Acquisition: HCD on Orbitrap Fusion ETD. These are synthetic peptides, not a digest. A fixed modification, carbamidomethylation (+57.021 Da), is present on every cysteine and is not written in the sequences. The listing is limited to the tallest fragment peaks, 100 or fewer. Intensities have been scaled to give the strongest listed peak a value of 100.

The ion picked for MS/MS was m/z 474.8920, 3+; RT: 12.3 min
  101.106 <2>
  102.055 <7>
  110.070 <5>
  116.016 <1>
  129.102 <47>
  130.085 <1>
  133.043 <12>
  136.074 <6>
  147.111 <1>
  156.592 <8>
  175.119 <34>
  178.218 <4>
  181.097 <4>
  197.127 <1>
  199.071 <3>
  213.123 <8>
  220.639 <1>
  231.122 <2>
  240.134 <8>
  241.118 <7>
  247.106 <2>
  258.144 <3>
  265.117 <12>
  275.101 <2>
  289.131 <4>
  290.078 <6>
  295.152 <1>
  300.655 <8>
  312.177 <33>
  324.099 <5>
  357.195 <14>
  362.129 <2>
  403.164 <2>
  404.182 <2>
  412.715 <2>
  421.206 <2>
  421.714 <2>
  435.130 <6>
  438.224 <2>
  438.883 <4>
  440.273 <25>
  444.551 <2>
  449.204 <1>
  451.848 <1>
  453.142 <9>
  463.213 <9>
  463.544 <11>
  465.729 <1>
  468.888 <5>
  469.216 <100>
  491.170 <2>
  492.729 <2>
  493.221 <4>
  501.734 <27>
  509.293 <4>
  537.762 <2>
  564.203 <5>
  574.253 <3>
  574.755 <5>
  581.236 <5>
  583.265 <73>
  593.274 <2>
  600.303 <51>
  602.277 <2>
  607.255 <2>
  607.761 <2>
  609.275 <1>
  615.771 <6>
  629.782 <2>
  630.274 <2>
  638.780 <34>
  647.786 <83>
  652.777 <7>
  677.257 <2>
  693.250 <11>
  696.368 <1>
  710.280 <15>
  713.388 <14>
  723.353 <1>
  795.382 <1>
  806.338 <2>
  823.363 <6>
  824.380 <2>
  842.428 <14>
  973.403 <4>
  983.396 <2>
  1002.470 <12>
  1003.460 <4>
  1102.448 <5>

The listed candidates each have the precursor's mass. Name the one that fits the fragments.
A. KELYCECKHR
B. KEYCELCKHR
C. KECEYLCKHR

Answer B: KEYCELCKHR. How many b and y ions does each candidate match? 12 for A, 20 for B and 15 for C.

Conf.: 0.99
Peaks accounted for: 175.12 [y1], 312.18 [y2], 156.59 [y2^2], 440.27 [y3], 220.64 [y3^2], 600.30 [y4], 300.66 [y4^2], 713.39 [y5], 357.20 [y5^2], 842.43 [y6], 421.71 [y6^2], 501.73 [y7^2], 583.27 [y8^2], 647.79 [y9^2], 258.14 [b2], 421.21 [b3], 581.24 [b4], 710.28 [b5], 823.36 [b6], 983.40 [b7], 295.15 [y2-NH3], 412.72 [y6-H2O^2], 492.73 [y7-H2O^2], 493.22 [y7-NH3^2], 574.25 [y8-H2O^2], 574.76 [y8-NH3^2], 638.78 [y9-H2O^2], 240.13 [b2-H2O], 241.12 [b2-NH3], 404.18 [b3-NH3], 693.25 [b5-NH3], 806.34 [b6-NH3], 615.77 [b9-H2O^2], 101.11 [a1], 468.89 [parent-H2O^3], 469.22 [parent-NH3^3], 289.13 [CK internal], 290.08 [CE internal], 324.10 [YC internal], 403.16 [CEL internal], 435.13 [EYC-H2O internal], 453.14 [EYC internal], 102.06 [imm. E], 110.07 [imm. H], 133.04 [imm. C(cam)], 136.07 [imm. Y], 824.38 [b6 iso1]